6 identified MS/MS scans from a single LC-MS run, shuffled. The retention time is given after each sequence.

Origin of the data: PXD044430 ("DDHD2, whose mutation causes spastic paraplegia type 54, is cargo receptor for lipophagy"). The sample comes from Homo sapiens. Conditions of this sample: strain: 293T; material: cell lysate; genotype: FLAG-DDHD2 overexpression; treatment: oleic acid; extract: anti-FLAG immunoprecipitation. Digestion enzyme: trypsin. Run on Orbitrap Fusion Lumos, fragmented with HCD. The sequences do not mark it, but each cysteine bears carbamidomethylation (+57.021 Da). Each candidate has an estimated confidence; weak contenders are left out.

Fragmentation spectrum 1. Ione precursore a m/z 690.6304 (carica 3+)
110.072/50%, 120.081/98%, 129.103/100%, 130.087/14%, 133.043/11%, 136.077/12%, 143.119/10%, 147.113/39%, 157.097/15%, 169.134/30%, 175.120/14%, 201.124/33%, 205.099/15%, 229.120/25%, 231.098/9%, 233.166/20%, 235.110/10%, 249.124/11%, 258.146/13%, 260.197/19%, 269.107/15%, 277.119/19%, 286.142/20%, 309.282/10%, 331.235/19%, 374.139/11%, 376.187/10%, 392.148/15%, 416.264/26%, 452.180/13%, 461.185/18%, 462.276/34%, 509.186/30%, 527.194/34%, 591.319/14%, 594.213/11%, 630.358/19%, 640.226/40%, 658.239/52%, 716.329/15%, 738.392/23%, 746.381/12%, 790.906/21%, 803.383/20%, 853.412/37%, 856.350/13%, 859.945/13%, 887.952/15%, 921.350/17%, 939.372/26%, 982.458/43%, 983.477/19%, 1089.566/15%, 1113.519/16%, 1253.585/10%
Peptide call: EEMHMPTTMEDFEMALK
Chance of being right: 0.99
Labelled peaks:
* 110.072 = imm(H)
* 120.081 = imm(F)
* 129.103 = y1-H2O
* 130.087 = y1-NH3
* 147.113 = y1
* 231.098 = a2
* 249.124 = internal-FE-CO
* 260.197 = y2
* 269.107 = internal-MH
* 277.119 = internal-FE
* 331.235 = y3
* 374.139 = internal-EDF-H2O
* 392.148 = internal-EDF
* 462.276 = y4
* 509.186 = b4-H2O
* 527.194 = b4
* 591.319 = y5
* 640.226 = b5-H2O
* 658.239 = b5
* 738.392 = y6
* 853.412 = y7
* 939.372 = b8-H2O
* 982.458 = y8
tR = 37.8 min

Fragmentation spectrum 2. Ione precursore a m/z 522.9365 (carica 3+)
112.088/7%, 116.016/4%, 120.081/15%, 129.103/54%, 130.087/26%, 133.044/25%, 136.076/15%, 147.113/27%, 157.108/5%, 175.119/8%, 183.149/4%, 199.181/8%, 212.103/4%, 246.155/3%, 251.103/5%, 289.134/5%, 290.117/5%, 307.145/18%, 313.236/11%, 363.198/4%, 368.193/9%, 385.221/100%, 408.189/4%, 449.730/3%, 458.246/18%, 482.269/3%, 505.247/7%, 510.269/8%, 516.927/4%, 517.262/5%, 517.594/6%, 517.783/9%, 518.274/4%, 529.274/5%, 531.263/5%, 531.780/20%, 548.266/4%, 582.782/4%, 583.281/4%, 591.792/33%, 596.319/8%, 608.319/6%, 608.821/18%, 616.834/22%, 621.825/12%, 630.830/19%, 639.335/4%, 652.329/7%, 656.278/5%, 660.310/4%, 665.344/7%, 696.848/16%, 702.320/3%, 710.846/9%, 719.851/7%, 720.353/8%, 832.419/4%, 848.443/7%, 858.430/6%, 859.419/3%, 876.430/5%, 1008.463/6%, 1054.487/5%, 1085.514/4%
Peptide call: RIDPNYRFPTCK
Chance of being right: 0.99
Labelled peaks:
* 112.088 = imm(R-NH3)
* 120.081 = imm(F)
* 129.103 = y1-H2O
* 130.087 = y1-NH3
* 133.044 = imm(C(cam))
* 136.076 = imm(Y)
* 147.113 = y1
* 212.103 = internal-PN
* 289.134 = y2-H2O
* 290.117 = y2-NH3
* 307.145 = y2
* 368.193 = b3-NH3
* 385.221 = b3
* 408.189 = y3
* 449.730 = b7-NH3++
* 458.246 = b7++
* 505.247 = y4
* 516.927 = precursor-H2O+++
* 517.262 = precursor-NH3+++
* 517.594 = precursor-NH3+++ isotope
* 531.780 = b8++
* 582.782 = y9-H2O++
* 583.281 = y9-NH3++
* 591.792 = y9++
* 596.319 = b5
* 621.825 = b10-H2O++
* 630.830 = b10++
* 696.848 = y11-H2O++
* 710.846 = b11++
tR = 19.1 min

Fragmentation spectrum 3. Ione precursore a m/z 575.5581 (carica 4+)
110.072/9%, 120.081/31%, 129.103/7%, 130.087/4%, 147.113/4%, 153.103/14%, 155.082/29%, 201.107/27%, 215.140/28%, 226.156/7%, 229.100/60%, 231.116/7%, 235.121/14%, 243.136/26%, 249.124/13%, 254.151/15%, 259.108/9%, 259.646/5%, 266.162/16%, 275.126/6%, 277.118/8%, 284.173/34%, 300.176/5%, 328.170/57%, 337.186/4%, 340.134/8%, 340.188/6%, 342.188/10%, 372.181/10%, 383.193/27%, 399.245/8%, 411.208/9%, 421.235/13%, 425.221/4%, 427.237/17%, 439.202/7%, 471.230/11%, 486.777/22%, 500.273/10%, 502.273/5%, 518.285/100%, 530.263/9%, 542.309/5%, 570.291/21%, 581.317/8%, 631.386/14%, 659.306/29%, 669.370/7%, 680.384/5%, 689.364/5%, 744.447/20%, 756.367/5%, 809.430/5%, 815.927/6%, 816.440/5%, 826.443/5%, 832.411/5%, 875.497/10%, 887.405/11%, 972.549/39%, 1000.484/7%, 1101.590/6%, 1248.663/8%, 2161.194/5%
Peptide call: IEPMVVPGVEFEPMLIPHHK
Chance of being right: 0.99
Labelled peaks:
* 110.072 = imm(H)
* 120.081 = imm(F)
* 129.103 = y1-H2O
* 130.087 = y1-NH3
* 147.113 = y1
* 155.082 = internal-PG
* 201.107 = internal-PM-CO
* 215.140 = a2
* 229.100 = internal-PM
* 231.116 = internal-MV
* 235.121 = internal-PH
* 243.136 = b2
* 249.124 = internal-EF-CO
* 254.151 = internal-VPG
* 259.108 = internal-EF-H2O
* 259.646 = y4++
* 266.162 = y2-H2O
* 275.126 = internal-HH
* 277.118 = internal-EF
* 284.173 = y2
* 328.170 = internal-PMV
* 340.188 = b3
* 342.188 = internal-PML
* 372.181 = internal-PHH
* 383.193 = internal-PGVE
* 421.235 = y3
* 427.237 = internal-PMVV
* 471.230 = b4
* 486.777 = y8++
* 500.273 = y4-H2O
* 518.285 = y4
* 530.263 = internal-PGVEF
* 570.291 = b5
* 581.317 = internal-PMVVPG
* 659.306 = internal-PGVEFE
* 669.370 = b6
* 689.364 = y11++
* 744.447 = y6
* 815.927 = y14++
* 875.497 = y7
* 972.549 = y8
* 1101.590 = y9
* 1248.663 = y10
tR = 55.6 min

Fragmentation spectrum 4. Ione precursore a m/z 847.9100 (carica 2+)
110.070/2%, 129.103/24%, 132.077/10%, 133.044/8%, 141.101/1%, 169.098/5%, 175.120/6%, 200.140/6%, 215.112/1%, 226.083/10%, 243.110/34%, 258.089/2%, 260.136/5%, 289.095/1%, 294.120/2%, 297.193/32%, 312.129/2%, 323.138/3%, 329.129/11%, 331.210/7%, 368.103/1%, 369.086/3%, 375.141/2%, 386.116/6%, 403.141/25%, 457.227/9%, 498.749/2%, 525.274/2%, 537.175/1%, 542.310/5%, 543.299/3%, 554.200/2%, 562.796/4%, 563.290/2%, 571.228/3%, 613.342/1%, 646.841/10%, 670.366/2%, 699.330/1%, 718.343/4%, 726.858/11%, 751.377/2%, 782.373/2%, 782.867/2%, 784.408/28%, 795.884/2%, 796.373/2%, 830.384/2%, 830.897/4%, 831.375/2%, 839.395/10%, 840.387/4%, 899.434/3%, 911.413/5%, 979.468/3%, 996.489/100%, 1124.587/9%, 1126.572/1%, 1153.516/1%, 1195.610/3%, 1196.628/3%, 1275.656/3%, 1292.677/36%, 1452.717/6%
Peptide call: NQCPAKPDGGGAPNGVR
Chance of being right: 0.99
Labelled peaks:
* 133.044 = imm(C(cam))
* 141.101 = internal-PA-CO
* 169.098 = internal-PA
* 175.120 = y1
* 200.140 = internal-AK
* 215.112 = a2
* 226.083 = b2-NH3
* 243.110 = b2
* 297.193 = internal-PAK
* 329.129 = internal-CPA
* 331.210 = y3
* 375.141 = a3
* 386.116 = b3-NH3
* 403.141 = b3
* 457.227 = internal-CPAK
* 498.749 = y11++
* 525.274 = y5-NH3
* 542.310 = y5
* 554.200 = b5-NH3
* 562.796 = y12++
* 571.228 = b5
* 613.342 = y6
* 646.841 = y14++
* 670.366 = y7
* 699.330 = b6
* 718.343 = y15-NH3++
* 726.858 = y15++
* 782.373 = y16-NH3++
* 782.867 = y16-NH3++ isotope
* 784.408 = y9
* 796.373 = b7
* 839.395 = precursor-NH3++
* 899.434 = y10
* 911.413 = b8
* 979.468 = y11-NH3
* 996.489 = y11
* 1124.587 = y12
* 1153.516 = b12
* 1195.610 = y13
* 1275.656 = y14-NH3
* 1292.677 = y14
* 1452.717 = y15
tR = 12.0 min

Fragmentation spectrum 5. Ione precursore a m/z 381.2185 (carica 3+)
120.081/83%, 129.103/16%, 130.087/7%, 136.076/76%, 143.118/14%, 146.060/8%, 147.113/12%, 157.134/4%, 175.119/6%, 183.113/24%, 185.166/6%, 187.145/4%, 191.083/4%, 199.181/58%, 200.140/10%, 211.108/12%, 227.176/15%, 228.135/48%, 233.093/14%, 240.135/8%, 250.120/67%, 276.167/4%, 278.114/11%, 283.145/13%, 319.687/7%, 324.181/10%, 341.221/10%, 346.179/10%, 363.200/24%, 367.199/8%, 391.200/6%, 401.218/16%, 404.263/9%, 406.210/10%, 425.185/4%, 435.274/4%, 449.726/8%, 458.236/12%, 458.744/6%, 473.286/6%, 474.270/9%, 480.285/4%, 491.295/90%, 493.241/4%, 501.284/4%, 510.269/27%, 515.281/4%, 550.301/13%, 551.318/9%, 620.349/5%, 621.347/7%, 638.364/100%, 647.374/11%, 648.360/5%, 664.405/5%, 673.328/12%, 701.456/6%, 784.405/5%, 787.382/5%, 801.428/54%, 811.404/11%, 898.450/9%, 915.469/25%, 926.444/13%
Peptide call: ILNYFSTRK
Chance of being right: 0.99
Labelled peaks:
* 120.081 = imm(F)
* 129.103 = y1-H2O
* 130.087 = y1-NH3
* 136.076 = imm(Y)
* 147.113 = y1
* 199.181 = a2
* 200.140 = internal-LN-CO
* 227.176 = b2
* 228.135 = internal-LN
* 250.120 = internal-NY-CO
* 278.114 = internal-NY
* 319.687 = y5++
* 341.221 = b3
* 391.200 = internal-LNY
* 401.218 = y6++
* 404.263 = y3
* 425.185 = internal-NYF
* 449.726 = y7-NH3++
* 458.236 = y7++
* 473.286 = y4-H2O
* 474.270 = y4-NH3
* 491.295 = y4
* 620.349 = y5-H2O
* 638.364 = y5
* 784.405 = y6-NH3
* 801.428 = y6
* 898.450 = y7-NH3
* 915.469 = y7
tR = 19.7 min

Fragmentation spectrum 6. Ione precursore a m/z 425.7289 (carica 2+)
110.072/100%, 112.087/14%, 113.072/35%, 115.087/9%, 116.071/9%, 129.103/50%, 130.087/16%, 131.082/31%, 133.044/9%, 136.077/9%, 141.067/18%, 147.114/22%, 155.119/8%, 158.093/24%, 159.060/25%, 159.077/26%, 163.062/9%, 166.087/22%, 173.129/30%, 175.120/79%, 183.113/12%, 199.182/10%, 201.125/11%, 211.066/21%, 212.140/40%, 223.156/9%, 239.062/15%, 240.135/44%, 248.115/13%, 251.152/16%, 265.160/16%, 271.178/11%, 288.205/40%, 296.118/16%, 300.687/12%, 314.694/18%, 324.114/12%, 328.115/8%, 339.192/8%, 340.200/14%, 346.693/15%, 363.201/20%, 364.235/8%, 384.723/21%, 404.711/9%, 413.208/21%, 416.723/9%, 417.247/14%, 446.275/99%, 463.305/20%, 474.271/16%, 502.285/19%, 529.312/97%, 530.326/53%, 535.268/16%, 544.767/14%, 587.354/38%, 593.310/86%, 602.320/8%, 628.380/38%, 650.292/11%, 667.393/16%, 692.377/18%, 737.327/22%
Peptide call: GTVM[Oxidation]GTLR
Chance of being right: 0.99
Labelled peaks:
* 112.087 = imm(R-NH3)
* 131.082 = a2
* 141.067 = b2-H2O
* 158.093 = y1-NH3
* 159.077 = b2
* 175.120 = y1
* 240.135 = b3-H2O
* 271.178 = y2-NH3
* 288.205 = y2
* 314.694 = y6-CH4SO++
* 346.693 = y6++
* 416.723 = precursor-H2O++
* 446.275 = y4
* 529.312 = y5-CH4SO
* 593.310 = y5
* 628.380 = y6-CH4SO
* 692.377 = y6
tR = 10.0 min